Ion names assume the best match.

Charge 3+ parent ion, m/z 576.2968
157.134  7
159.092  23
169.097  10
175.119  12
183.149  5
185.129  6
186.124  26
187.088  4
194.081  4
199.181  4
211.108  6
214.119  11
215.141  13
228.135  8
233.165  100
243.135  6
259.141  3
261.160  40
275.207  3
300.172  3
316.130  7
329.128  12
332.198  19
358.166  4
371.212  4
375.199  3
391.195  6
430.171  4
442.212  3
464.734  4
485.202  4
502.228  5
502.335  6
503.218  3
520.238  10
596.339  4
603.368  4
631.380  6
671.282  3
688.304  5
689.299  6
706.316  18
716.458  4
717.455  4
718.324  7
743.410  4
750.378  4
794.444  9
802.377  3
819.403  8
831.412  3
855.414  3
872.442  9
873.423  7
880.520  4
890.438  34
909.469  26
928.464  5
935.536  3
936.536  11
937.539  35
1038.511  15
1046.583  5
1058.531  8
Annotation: 275.207 y2, 596.339 y5, 743.410 y6, 872.442 y7, 1058.531 y8, 750.378 y12²⁺, 228.135 b2, 855.414 b7, 211.108 b2-NH3, 159.092 immonium W
Candidate: VQPAC[+57.0215]LWEFSAYKK
Conf.: probable
Close rivals: none
Modifications: carbamidomethylation on C5; Molecular formula: C81H119N19O21S; Precursor error: +7.9 ppm; Matched intensity: 11%; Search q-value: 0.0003; Stretches of unproven order: V1-Q2, P3-L6, S10-Y12

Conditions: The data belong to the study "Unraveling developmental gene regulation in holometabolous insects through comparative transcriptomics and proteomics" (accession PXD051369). Species: Bombyx mori. Peptides were generated by digestion with trypsin. Instrument = Orbitrap Exploris 480; fragmentation = HCD.